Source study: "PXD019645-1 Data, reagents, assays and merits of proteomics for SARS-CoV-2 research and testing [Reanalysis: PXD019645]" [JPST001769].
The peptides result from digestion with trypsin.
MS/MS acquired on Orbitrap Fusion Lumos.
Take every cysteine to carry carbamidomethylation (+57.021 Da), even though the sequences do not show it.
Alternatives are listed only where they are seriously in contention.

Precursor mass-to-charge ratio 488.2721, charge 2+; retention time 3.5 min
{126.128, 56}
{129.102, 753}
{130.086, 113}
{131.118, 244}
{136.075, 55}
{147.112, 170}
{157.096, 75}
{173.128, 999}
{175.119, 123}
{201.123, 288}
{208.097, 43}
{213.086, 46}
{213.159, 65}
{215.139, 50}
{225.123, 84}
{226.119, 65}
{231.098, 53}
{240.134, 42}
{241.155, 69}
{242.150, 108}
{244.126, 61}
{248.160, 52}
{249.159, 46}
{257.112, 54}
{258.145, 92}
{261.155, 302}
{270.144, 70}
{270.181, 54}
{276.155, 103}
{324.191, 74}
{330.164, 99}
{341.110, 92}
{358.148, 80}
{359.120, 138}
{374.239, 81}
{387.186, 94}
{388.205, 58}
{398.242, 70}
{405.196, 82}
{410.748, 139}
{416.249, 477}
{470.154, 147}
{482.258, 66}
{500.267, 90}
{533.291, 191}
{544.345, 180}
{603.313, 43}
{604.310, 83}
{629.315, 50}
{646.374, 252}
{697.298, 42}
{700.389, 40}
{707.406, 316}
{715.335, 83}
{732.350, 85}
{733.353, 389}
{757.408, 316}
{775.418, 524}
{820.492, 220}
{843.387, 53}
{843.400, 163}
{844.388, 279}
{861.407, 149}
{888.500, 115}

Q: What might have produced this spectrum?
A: SLEIKEEK (confident, 99%)

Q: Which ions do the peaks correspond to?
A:
y1	147.112
y2	276.155
y3	405.196
y4	533.291
y5	646.374
y6	775.418
y7	888.500
b2	201.123
b3	330.164
b6	700.389
y1-H2O	129.102
y1-NH3	130.086
y2-H2O	258.145
y3-H2O	387.186
y6-H2O	757.408
a2	173.128
int EIKE	500.267

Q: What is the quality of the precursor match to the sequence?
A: The m/z calculates to 488.2715, so the error is +1.3 ppm.

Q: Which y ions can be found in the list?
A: y1, y2, y3, y4, y5, y6 and y7.

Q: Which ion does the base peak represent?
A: m/z 173.128 corresponds to a2, i.e. the first 2 residues (SL), charge 1+, minus CO.